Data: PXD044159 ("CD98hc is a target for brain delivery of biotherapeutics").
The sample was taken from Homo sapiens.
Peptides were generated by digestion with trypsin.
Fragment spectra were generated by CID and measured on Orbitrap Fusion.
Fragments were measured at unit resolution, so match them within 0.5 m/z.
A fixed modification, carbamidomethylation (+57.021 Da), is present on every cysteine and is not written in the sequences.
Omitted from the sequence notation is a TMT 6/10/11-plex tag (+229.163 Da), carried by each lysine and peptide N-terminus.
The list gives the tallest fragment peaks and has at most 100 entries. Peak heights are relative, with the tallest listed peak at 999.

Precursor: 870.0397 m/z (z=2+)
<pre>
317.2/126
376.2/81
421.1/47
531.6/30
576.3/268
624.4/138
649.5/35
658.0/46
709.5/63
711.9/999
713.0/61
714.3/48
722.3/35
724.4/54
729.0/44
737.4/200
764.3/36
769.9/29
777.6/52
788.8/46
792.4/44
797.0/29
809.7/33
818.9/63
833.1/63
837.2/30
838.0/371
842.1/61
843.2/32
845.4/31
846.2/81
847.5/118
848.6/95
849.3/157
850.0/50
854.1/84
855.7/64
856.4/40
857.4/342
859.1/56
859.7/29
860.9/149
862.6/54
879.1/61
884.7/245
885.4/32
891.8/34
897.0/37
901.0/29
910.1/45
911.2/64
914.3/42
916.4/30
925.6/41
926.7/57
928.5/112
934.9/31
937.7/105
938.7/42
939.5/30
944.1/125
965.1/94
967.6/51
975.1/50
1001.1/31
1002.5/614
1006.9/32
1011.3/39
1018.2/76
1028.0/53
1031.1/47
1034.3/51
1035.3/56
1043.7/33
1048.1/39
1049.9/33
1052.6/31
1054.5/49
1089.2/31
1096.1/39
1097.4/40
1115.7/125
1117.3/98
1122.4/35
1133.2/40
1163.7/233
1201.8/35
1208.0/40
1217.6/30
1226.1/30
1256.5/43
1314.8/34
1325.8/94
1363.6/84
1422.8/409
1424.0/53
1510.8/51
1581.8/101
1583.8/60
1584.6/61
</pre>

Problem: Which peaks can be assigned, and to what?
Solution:
- y11++, 711.9
- y7, 1002.5
- y11, 1422.8
- y3, 576.3
- b9, 1163.7
- b5, 737.4
- precursor-H2O++, 860.9
- b4, 624.4
- b1, 317.2
- y8, 1115.7
- y10, 1325.8
- b11, 1363.6
- y1, 376.2
- a5, 709.5

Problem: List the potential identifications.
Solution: SPPILPTLDSLK
How sure: 98%